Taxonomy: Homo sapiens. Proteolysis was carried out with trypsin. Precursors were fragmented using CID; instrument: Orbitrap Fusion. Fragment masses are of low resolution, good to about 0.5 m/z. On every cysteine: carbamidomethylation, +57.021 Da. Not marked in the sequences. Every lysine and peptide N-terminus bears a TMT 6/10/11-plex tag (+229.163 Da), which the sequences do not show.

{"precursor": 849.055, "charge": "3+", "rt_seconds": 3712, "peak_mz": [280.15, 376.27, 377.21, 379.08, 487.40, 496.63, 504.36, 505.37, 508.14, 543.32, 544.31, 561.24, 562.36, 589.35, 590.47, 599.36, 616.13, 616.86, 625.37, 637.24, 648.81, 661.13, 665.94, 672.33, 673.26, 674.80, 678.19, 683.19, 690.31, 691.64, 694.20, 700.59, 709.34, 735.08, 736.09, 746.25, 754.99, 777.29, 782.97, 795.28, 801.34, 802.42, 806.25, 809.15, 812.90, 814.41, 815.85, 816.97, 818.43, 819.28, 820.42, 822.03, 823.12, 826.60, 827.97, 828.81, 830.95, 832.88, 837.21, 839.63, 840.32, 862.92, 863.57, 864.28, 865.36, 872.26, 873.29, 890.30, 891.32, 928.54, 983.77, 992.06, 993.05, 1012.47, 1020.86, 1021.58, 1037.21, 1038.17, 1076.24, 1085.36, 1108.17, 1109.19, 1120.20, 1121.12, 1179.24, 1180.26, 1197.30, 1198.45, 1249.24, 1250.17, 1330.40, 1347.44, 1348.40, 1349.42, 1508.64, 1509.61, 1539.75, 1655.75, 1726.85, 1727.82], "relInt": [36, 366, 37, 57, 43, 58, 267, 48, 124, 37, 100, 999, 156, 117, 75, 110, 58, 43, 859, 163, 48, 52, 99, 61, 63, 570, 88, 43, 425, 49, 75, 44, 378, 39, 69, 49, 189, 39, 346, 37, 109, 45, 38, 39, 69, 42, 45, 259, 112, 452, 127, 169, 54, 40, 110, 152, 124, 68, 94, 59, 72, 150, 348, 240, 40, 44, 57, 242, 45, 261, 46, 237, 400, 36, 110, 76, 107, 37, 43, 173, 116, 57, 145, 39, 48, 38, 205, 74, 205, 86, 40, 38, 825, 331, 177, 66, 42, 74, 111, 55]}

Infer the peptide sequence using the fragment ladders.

Precursor neutral mass is 2544.143 Da (m/z 849.055, charge state 3+).

y series (read from the C-terminus; start 19.018, water plus a proton):
y1 376.27: +357.25 = K(+229.16)
y2 504.36: +128.09 = Q
y3 561.24: +56.88 = G
y4 690.31: +129.07 = E
y5 819.28: +128.97 = E
y6 890.30: +71.02 = A
y7 1037.21: +146.91 = F
y8 1197.30: +160.09 = C(+57.02)
Spacing between the final y ion and MH+: 1347.85 = a gap, not read here

b series (read from the N-terminus; start 1.007, a proton):
b(n) 678.19: +677.18 = a gap, not read here
b(n) 735.08: +56.89 = G
b(n) 1120.20: +385.12 = a gap, not read here
b(n) 1249.24: +129.04 = E
b(n) 1348.40: +99.16 = V
b(n) 1508.64: +160.24 = C(+57.02)
b(n) 1655.75: +147.11 = F

Result: [677.18]G[385.12]EVCFAEEGQK, incomplete where a mass is shown.

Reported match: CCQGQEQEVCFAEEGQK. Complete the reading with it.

677.18: [+229.1629]-C[+57.0215]C[+57.0215]Q, 677.283 by calculation
385.12: QEQ, 385.160 by calculation
Total: 2544.145 Da calculated, 2544.143 Da from the precursor.

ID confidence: 0.99
Peak assignments: 376.27 y1; 504.36 y2; 561.24 y3; 690.31 y4; 819.28 y5; 890.30 y6; 1037.21 y7; 1197.30 y8; 599.36 y8++; 648.81 y9++; 777.29 y11++; 678.19 b3; 735.08 b4; 1120.20 b7; 1249.24 b8; 625.37 b8++; 1348.40 b9; 674.80 b9++; 1508.64 b10; 754.99 b10++; 1655.75 b11; 828.81 b11++; 863.57 b12++; 928.54 b13++; 993.05 b14++; 1085.36 b16++; 544.31 y3-NH3; 672.33 y4-H2O; 673.26 y4-NH3; 801.34 y5-H2O; 872.26 y6-H2O; 873.29 y6-NH3; 661.13 b3-NH3; 616.13 b8-H2O++; 1330.40 b9-H2O; 665.94 b9-H2O++; 983.77 b14-H2O++; 377.21 y1 iso1; 505.37 y2 iso1; 562.36 y3 iso1; 802.42 y5-H2O iso1; 820.42 y5 iso1; 891.32 y6 iso1; 1038.17 y7 iso1; 1121.12 b7 iso1; 1198.45 y8 iso1; 1250.17 b8 iso1; 1349.42 b9 iso1; 1509.61 b10 iso1